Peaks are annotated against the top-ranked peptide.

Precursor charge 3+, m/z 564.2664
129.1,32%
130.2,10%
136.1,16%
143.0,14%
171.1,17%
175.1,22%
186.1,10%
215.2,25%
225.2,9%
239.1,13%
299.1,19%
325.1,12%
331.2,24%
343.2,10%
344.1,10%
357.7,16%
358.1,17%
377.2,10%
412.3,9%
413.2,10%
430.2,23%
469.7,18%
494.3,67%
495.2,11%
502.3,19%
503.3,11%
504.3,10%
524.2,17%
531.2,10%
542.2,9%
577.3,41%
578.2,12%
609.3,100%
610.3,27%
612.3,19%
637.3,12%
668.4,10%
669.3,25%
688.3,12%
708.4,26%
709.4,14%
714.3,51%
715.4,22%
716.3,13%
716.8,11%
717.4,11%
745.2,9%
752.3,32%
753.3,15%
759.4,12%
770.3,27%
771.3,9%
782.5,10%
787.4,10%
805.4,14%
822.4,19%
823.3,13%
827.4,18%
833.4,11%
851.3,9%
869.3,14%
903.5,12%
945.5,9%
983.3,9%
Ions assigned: {"136.1": "immonium Y", "175.1": "y1", "331.2": "y3", "494.3": "y4", "495.2": "y4 iso1", "524.2": "b5-H2O", "542.2": "b5", "609.3": "y5", "610.3": "y5 iso1", "637.3": "b6-H2O", "708.4": "y6", "709.4": "y6 iso1", "770.3": "b7", "771.3": "b7 iso1", "805.4": "y7-NH3", "822.4": "y7", "823.3": "y7 iso1", "851.3": "b8-H2O", "869.3": "b8"}
Sequence: EGAHM(+15.99)LDVNVDYVGR (firm)
Formula: C71H111N21O25S; Calculated mass: 1689.7781 Da; Matched intensity: 39%; Backbone bonds with an ion: 8 of 14; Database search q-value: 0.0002; Protein: Methionine synthase (Tery_2492, Q111X5); Observed mass: 1689.777 Da

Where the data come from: Biological source: Trichodesmium erythraeum IMS101. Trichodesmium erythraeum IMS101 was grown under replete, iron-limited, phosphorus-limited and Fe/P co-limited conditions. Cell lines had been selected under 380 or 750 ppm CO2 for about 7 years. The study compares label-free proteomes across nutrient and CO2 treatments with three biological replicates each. Proteins extracted, embedded in polyacrylamide tube gel, reduced, alkylated, trypsin digested, peptides extracted; label-free LC-MS/MS on Orbitrap Fusion. Recorded for this sample: strain: IMS101. Enzyme used for proteolysis: trypsin. These spectra were measured on Orbitrap Fusion. Expect fragment mass errors of up to 0.5 m/z.